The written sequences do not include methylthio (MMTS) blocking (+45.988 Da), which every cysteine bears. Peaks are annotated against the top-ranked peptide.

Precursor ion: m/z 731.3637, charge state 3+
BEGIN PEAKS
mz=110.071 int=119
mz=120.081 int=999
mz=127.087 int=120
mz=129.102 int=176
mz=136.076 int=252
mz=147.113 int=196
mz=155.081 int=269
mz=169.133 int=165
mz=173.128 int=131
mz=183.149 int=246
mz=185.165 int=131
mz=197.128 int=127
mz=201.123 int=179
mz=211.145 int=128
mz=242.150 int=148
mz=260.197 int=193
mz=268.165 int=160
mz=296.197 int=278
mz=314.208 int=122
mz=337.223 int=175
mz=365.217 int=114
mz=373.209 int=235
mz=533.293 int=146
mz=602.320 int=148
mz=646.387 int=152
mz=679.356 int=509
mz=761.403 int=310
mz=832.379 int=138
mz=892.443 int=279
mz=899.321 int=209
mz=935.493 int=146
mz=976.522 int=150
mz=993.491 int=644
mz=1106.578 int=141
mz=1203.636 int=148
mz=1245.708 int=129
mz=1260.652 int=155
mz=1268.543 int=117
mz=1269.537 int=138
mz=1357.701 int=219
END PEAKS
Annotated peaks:
147.113 → y1
260.197 → y2
533.293 → y5
761.403 → y7
892.443 → y8
993.491 → y9
1106.578 → y10
1203.636 → y11
602.320 → y11++
1260.652 → y12
1357.701 → y13
679.356 → y13++
201.123 → b2
314.208 → b3
129.102 → y1-H2O
296.197 → b3-H2O
173.128 → a2
127.087 → int(PG-CO)
155.081 → int(PG)
183.149 → int(PI-CO)
211.145 → int(PI)
268.165 → int(GPI)
365.217 → int(PGPI)
Candidate sequences: {"LSLVCDSAPGPITMDLTGDLK": "99%"}
Formula: C93H158N22O32S3
Precursor error: +5.4 ppm
Cleavages seen: 12 of 20
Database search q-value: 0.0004
From protein: Rho GDP dissociation inhibitor beta (Arhgdib, A0A8I5ZXI2)
Protein positions: 114-134
Taxon: Rattus norvegicus
Observed mass: 2191.069 Da
Residues the ladder does not order: L1-S2, V4-A8, D15-L16, T17-D19

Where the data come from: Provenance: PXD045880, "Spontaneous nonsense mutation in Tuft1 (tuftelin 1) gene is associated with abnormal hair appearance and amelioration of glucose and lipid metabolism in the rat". Source species: Rattus norvegicus. Experimental condition: strain: BXH6 recombinant inbred; material: liver; genotype: wild type. enzyme=trypsin. Recorded with HCD fragmentation (instrument: Orbitrap Exploris 480).